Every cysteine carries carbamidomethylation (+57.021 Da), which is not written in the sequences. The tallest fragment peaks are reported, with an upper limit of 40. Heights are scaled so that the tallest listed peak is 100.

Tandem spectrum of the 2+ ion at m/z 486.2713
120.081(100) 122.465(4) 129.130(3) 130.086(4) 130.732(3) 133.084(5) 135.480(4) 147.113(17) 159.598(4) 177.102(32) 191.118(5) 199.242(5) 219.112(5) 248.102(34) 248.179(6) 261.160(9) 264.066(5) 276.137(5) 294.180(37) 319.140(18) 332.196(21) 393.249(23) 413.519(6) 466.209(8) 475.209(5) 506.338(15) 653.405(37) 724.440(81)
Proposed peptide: (carb)-GFAFIVFK
Confidence in the match: 0.90
Modifications: carbamylation on the N-terminus; Molecular formula: C50H70N10O10; Mass error: +0.4 ppm; Matched intensity: 82%; Cleavages seen: 6 of 7
Peak annotations: y1 at 147.113, y2 at 294.180, y3 at 393.249, y4 at 506.338, y5 at 653.405, y6 at 724.440, b2 at 248.102, b3 at 319.140, b4 at 466.209, y1-NH3 at 130.086, int. FA-CO at 191.118, int. FA at 219.112, int. FI at 261.160, int. AFI at 332.196, Imm-F at 120.081

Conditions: Organisms in this study: Spodoptera frugiperda and Trichoplusia ni. Sample conditions: strain: High Five; material: cells; extract: tryptic peptides, high pH reversed-phase prefractionated; method: MaxQuant Andromeda peak list, HCD FTMS. Proteins were cut into peptides with trypsin. Charge deconvolution was applied to those fragments whose charge was readable.